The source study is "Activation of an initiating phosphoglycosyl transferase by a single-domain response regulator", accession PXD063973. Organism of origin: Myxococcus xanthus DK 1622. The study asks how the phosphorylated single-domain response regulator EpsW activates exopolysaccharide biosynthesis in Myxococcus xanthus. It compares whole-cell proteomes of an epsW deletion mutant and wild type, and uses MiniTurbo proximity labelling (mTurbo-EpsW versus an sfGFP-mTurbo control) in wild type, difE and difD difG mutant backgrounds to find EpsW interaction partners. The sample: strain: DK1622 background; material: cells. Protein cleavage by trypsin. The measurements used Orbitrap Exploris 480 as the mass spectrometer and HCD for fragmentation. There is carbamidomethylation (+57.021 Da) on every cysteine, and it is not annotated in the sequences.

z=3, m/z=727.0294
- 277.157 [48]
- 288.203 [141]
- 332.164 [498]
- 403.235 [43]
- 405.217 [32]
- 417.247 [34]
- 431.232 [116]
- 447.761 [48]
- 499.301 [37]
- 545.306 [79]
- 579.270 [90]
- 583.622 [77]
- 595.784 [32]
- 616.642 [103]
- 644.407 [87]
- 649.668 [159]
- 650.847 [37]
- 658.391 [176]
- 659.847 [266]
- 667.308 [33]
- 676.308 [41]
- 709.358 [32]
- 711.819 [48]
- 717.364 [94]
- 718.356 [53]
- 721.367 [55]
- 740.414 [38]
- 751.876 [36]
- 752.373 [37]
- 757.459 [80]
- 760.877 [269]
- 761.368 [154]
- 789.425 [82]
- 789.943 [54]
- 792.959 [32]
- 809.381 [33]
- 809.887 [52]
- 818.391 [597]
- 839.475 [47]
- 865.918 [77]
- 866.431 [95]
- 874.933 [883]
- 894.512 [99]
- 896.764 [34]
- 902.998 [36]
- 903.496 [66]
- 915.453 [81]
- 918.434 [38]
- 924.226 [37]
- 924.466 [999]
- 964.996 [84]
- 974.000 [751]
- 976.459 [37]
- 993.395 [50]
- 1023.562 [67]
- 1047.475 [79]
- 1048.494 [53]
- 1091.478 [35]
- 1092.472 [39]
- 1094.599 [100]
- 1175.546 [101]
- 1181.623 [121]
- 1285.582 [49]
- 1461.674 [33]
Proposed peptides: {"TMVVLDSDHSAEHVLQELR": 0.99}
Formula: C92H151N27O32S
Calculated monoisotopic mass: 2178.0739 Da
Precursor error: -3.5 ppm
Bonds covered: 16 of 18
Protein: Cephalosporin hydroxylase family protein (MXAN_4416, Q1D436)
Protein's organism: Myxococcus xanthus
Measured neutral mass: 2178.066 Da
Annotation:
- y2, 288.203
- y3, 417.247
- y4, 545.306
- y5, 658.391
- y6, 757.459
- y7, 894.512
- y7(2+), 447.761
- y8, 1023.562
- y9, 1094.599
- y10, 1181.623
- y11(2+), 659.847
- y12(2+), 717.364
- y13(2+), 760.877
- y14(2+), 818.391
- y15(2+), 874.933
- y16(2+), 924.466
- y17(2+), 974.000
- y17(3+), 649.668
- b3, 332.164
- b4, 431.232
- b12, 1285.582
- b13(2+), 711.819
- y11-H2O(2+), 650.847
- y13-H2O(2+), 751.876
- y13-NH3(2+), 752.373
- y14-H2O(2+), 809.381
- y14-NH3(2+), 809.887
- y15-H2O(2+), 865.918
- y15-NH3(2+), 866.431
- y16-H2O(2+), 915.453
- y17-H2O(2+), 964.996
- a4, 403.235
- prec-NH3(3+), 721.367